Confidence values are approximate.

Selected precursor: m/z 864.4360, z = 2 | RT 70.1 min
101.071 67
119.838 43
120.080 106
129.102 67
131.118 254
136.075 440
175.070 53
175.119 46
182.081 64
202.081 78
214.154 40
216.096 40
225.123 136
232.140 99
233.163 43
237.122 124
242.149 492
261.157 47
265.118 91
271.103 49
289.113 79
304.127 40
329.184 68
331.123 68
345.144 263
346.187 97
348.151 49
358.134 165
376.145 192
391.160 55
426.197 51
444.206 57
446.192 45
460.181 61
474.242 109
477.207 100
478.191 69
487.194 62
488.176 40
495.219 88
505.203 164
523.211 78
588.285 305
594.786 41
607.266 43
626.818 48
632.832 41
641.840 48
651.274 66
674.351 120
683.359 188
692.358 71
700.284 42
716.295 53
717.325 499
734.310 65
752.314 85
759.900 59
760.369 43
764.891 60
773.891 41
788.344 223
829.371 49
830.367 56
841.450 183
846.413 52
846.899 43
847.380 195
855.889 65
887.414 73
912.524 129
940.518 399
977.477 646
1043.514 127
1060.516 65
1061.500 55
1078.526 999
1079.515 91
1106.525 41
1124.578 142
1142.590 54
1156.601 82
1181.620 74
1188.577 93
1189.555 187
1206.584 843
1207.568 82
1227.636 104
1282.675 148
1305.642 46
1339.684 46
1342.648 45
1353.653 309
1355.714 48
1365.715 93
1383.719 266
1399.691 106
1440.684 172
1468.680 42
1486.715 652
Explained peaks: [(101.071, "imm(Q)"), (136.075, "imm(Y)"), (182.081, "y1"), (214.154, "a2"), (225.123, "b2-NH3"), (242.149, "b2"), (329.184, "b3"), (331.123, "internal SGDA"), (345.144, "y2"), (444.206, "internal PSGTT"), (446.192, "y3"), (607.266, "internal PSGTTY"), (632.832, "b13-H2O(2+)"), (641.840, "b13(2+)"), (683.359, "b14-H2O(2+)"), (692.358, "b14(2+)"), (764.891, "b15-H2O(2+)"), (773.891, "b15(2+)"), (788.344, "y7"), (841.450, "b8"), (887.414, "y8"), (912.524, "a9"), (940.518, "b9"), (1043.514, "y9"), (1156.601, "y10"), (1181.620, "b12"), (1227.636, "y11"), (1282.675, "b13"), (1342.648, "y12"), (1365.715, "b14-H2O"), (1383.719, "b14"), (1399.691, "y13"), (1486.715, "y14")]
Likeliest peptide: LQSGDALRVPSGTTYY
How sure: 99%
Modified residues: none
Elemental formula: C76H118N20O26
Theoretical neutral mass: 1726.8526 Da
Explained intensity: 37%
Measured neutral mass: 1726.857 Da

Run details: Metaproteomic survey of 17 fermented foods, each analysed in triplicate, to measure how much microbial protein contributes to the food proteome. This subset holds three tempeh runs. Bead-beating lysis in 5% SDS, S-Trap digestion with trypsin, 1 µg peptides on 75 cm PepMap C18 nanoLC, 140 min gradient, Orbitrap Exploris 480 DDA top-15. Conditions of this sample: material: tempeh; extract: SDS lysate, S-Trap tryptic peptides. Proteolysis was carried out with trypsin. Spectra were recorded on Orbitrap Exploris 480 using HCD fragmentation.